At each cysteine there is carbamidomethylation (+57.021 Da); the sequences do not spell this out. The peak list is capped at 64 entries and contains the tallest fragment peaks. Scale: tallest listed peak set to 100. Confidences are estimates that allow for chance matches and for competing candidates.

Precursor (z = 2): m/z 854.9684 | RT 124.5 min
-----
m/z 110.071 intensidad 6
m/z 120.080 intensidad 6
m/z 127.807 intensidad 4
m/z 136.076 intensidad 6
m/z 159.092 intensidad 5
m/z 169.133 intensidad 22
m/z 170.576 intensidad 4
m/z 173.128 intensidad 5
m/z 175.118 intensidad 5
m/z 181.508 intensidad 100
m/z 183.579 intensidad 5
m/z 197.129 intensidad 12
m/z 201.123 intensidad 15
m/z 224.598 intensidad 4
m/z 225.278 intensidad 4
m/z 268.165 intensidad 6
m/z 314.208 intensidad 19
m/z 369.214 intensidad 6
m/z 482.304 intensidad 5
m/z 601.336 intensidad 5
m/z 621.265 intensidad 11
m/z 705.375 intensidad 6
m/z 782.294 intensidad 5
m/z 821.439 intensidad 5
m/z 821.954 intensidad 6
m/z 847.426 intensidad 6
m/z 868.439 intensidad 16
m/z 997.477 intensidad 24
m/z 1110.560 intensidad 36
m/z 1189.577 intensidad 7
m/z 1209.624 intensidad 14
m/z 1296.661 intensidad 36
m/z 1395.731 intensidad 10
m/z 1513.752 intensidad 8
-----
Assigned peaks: 136.08 (imm(Y)) | 173.13 (a2+) | 175.12 (y1+) | 201.12 (b2+) | 314.21 (b3+) | 482.30 (b5-H2O+) | 705.38 (y6+) | 868.44 (y7+) | 997.48 (y8+) | 1110.56 (y9+) | 1209.62 (y10+) | 1296.66 (y11+) | 1395.73 (y12+)
Plausible peptides:
1. SLLVSVLEYQTAVMR | 0.99
Modified residues: none | Elemental formula: C76H129N19O23S | Share of listed intensity explained: 46% | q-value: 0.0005 | Organism: Homo sapiens | Peptide ends: one end was not made by the enzyme | Residues whose order the peaks leave open: S1-L2, Q10-M14

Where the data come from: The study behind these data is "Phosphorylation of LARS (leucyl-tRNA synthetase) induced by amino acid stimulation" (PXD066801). The origin of the sample is Homo sapiens. Sample conditions: strain: HEK293T; material: cells; genotype: overexpression of FLAG-tagged LARS; extract: anti-FLAG affinity purification, in-gel digest of LARS band. Proteolysis was carried out with trypsin. MS/MS acquired on Orbitrap Eclipse.